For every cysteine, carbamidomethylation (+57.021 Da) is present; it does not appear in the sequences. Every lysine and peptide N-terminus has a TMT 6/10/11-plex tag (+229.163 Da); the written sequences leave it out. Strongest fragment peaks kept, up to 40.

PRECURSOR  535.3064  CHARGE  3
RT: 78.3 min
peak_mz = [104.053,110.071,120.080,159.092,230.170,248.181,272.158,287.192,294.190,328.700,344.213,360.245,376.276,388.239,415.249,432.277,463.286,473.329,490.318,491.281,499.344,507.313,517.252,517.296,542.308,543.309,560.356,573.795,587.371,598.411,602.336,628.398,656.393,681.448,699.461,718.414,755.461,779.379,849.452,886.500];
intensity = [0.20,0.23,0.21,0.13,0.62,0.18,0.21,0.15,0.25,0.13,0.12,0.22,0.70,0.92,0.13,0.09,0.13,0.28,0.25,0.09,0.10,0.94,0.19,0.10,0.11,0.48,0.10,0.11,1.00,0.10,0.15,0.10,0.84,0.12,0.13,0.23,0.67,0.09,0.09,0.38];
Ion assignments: [(376.276, "y1 +K"), (490.318, "y2 +N"), (587.371, "y3 +P"), (294.190, "y3^2+"), (718.414, "y4 +M"), (849.452, "y5 +M"), (287.192, "b1 +G"), (415.249, "b2 +Q"), (543.309, "b3 +Q"), (656.393, "b4 +L"), (755.461, "b5 +V"), (886.500, "b6 +M"), (628.398, "a4"), (104.053, "Imm-M"), (230.170, "tag ion")]
Candidates: {"GQQLVMMPNK": "confident, 99%"}
Calculated mass: 1602.8991 Da
Intensity explained: 54%
Bonds covered: 9 of 9
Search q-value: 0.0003
Neutral mass: 1602.897 Da
Order not shown by the fragments: none

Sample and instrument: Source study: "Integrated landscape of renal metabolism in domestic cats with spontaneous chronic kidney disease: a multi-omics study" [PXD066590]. The sample originates from Felis catus. Sample details: material: kidney medulla. The digesting enzyme was trypsin. The mass spectrometer was Orbitrap Fusion Lumos.